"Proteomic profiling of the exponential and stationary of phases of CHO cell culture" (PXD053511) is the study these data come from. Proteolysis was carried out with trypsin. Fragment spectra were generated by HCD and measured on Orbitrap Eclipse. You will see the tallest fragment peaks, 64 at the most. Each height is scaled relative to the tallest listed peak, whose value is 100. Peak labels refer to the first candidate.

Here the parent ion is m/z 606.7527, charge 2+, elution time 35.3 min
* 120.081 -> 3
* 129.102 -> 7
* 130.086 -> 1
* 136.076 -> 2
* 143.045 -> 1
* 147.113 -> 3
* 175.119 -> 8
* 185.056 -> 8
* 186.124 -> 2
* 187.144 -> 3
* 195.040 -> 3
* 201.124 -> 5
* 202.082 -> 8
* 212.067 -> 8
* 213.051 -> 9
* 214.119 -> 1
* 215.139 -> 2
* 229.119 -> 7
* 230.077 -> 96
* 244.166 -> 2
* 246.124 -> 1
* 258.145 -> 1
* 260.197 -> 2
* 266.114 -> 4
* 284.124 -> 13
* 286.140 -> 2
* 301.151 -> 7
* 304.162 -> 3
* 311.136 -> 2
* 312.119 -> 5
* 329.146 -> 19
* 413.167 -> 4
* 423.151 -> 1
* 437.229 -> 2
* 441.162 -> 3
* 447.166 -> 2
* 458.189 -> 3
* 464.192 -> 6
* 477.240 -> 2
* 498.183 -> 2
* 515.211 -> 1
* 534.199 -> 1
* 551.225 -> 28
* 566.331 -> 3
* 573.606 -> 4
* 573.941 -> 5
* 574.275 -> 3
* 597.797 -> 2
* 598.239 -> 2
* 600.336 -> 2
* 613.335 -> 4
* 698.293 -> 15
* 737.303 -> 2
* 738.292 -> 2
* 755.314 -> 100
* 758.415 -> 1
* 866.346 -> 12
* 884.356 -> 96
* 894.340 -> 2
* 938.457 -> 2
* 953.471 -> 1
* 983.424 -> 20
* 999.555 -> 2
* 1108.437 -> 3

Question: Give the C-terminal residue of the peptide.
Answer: Arginine (R)

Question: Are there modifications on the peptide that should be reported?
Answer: Yes, it carries carbamidomethylation on C8.

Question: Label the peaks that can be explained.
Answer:
175.12  y1 +R
304.16  y2 +E
464.19  y3 +C(+57.02)
551.23  y4 +S
698.29  y5 +F
755.31  y6 +G
884.36  y7 +E
983.42  y8 +V
230.08  b2 +DN
329.15  b3 +V
458.19  b4 +E
515.21  b5 +G
447.17  y3-NH3
534.20  y4-NH3
737.30  y6-H2O
738.29  y6-NH3
866.35  y7-H2O
212.07  b2-H2O
213.05  b2-NH3
311.14  b3-H2O
312.12  b3-NH3
441.16  b4-NH3
498.18  b5-NH3
202.08  a2
301.15  a3
598.24  precursor-NH3^2+
186.12  internal NV-CO
201.12  internal VE-CO
214.12  internal NV
229.12  internal VE
286.14  internal VEG
120.08  imm. F

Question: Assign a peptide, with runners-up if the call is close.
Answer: DNVEGFSC(+57.02)ER
Reliability: 99%

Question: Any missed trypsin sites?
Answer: None were missed.

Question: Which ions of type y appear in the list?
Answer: y1, y2, y3, y4, y5, y6, y7 and y8.